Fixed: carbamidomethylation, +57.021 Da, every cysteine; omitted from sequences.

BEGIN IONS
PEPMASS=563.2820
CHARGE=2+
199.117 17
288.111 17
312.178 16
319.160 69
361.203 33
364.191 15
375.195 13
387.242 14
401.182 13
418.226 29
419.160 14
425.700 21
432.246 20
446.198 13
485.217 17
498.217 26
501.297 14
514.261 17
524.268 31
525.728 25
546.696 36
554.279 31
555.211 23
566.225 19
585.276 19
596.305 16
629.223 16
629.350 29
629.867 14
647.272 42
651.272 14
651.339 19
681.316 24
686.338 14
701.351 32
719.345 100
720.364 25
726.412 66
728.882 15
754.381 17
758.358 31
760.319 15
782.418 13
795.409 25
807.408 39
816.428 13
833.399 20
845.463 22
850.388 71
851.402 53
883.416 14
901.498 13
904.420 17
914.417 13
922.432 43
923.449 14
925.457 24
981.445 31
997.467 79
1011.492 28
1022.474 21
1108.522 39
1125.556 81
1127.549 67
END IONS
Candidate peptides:
1) KFMGTELN(deam)GK (confidence 0.98)
Mass error: -3.7 ppm
Share of listed intensity explained: 34%
Bonds covered: 6 of 9
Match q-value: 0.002
Neutral mass: 1124.549 Da
Order not fixed by the main ion series: G4-E6, G9-K10
Fragment annotation: y3 319.160; y4 432.246; y7 719.345; y8 850.388; y8(2+) 425.700; y9 997.467; b7 807.408; b8 922.432; y7-H2O 701.351; b8-H2O 904.420; parent-H2O(2+) 554.279; parent 1125.556; MGTE internal 419.160

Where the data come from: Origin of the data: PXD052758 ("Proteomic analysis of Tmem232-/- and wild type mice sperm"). Sample from Mus musculus. The sample: material: sperm from caudal epididymis; time: 8 weeks old; multiplexed genotypes: Tmem232 knockout and wild type. The peptides come from proteins digested with trypsin. Instrument used: timsTOF Pro. Multiply charged fragments may be listed at their singly charged m/z, since the data were charge-deconvoluted.